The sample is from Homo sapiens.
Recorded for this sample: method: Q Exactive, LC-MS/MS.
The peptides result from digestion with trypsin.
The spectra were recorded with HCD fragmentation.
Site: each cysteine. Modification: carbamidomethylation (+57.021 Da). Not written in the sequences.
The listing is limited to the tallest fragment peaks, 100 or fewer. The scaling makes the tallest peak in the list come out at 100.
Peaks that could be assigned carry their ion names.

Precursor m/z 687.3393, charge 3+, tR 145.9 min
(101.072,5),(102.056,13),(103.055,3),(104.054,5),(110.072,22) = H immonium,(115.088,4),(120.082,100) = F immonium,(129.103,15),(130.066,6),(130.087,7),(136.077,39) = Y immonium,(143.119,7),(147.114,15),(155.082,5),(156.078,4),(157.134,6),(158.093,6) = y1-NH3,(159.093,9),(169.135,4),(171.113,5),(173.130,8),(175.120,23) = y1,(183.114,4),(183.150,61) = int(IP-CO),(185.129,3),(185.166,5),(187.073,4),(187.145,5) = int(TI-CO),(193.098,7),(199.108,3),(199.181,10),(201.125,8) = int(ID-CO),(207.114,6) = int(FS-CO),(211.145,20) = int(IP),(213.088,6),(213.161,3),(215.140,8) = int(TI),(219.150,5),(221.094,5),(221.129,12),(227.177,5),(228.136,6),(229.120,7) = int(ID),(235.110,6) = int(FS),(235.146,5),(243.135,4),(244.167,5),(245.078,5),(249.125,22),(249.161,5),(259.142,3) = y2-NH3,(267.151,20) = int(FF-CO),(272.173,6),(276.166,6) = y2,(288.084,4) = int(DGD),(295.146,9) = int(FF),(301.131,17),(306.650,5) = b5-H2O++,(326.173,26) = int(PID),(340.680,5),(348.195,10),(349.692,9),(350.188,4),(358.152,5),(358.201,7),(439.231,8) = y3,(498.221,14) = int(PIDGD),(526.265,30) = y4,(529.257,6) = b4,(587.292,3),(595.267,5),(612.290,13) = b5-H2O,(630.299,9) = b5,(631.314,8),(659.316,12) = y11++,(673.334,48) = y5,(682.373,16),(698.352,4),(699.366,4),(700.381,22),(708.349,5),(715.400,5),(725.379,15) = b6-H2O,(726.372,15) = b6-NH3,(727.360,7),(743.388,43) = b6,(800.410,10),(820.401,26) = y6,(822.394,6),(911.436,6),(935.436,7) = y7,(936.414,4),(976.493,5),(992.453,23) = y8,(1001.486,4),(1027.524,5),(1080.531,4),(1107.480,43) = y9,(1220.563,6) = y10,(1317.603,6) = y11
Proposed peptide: [Carbamyl]-YHGKTIPIDGDFFSYTR (possible); YHGK[Carbamyl]TIPIDGDFFSYTR (possible)
From protein: Aldehyde dehydrogenase, mitochondrial (ALDH2, P05091) | Protein's organism: Homo sapiens